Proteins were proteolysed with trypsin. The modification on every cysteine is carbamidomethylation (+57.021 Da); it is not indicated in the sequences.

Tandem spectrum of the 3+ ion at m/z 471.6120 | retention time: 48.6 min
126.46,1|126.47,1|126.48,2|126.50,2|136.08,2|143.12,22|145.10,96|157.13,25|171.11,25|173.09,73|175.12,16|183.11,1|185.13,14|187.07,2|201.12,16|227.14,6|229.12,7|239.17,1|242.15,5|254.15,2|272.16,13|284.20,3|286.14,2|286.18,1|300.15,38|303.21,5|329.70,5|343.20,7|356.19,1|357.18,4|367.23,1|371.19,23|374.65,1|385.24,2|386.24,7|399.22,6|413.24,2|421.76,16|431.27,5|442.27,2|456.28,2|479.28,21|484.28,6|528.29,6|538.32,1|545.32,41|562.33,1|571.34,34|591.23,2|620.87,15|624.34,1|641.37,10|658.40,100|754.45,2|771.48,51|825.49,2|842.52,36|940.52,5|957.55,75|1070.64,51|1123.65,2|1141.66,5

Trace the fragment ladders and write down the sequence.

Precursor record: m/z 471.6120 | charge 3+ | neutral mass 1411.814 Da.

y series read C-terminus first; origin at water plus a proton (19.018):
y1 175.12: +156.10 = R
y2 303.21: +128.09 = K
y3 431.27: +128.06 = Q
y4 545.32: +114.05 = N
y5 658.40: +113.08 = L/I
y6 771.48: +113.08 = L/I
y7 842.52: +71.04 = A
y8 957.55: +115.03 = D
y9 1070.64: +113.09 = L/I
From the final y ion to the full peptide (MH+): 342.18 = a gap consistent with R + W

The b ions, taken from the N-terminus, build up from a proton (1.007):
b2 173.09: +172.08 = a gap consistent with A + T
b3 272.16: +99.07 = V
b4 343.20: +71.04 = A
b5 456.28: +113.08 = L/I

Putting the steps together: <172.08>VALDALLNQKR. This is not a full sequence. Mass does not tell L from I, so L stands for either.

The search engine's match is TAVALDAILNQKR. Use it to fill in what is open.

172.08: TA, 172.085 by calculation
Whole peptide: calculated 1411.815 Da, measured 1411.814.

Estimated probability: 99%
Fragment matches: 143.12 int. AV-28 | 145.10 a2 | 157.13 int. AL-28 | 171.11 int. AV | 173.09 b2 | 175.12 y1 | 185.13 int. AL | 187.07 int. DA | 201.12 int. LD-28 | 229.12 int. LD | 242.15 int. AVA | 254.15 b3-18 | 272.16 b3 | 284.20 int. VAL | 286.18 y2-17 | 300.15 int. ALD | 303.21 y2 | 329.70 y5(2+) | 343.20 b4 | 356.19 int. LNQ | 371.19 int. ALDA | 386.24 y6(2+) | 399.22 int. VALD | 413.24 int. LDAI | 421.76 y7(2+) | 431.27 y3 | 456.28 b5 | 479.28 y8(2+) | 528.29 y4-17 | 545.32 y4 | 562.33 y10-18(2+) | 571.34 y10(2+) | 620.87 y11(2+) | 624.34 b7-18 | 641.37 y5-17 | 658.40 y5 | 754.45 y6-17 | 771.48 y6 | 825.49 y7-17 | 842.52 y7 | 940.52 y8-17 | 957.55 y8 | 1070.64 y9 | 1123.65 y10-18 | 1141.66 y10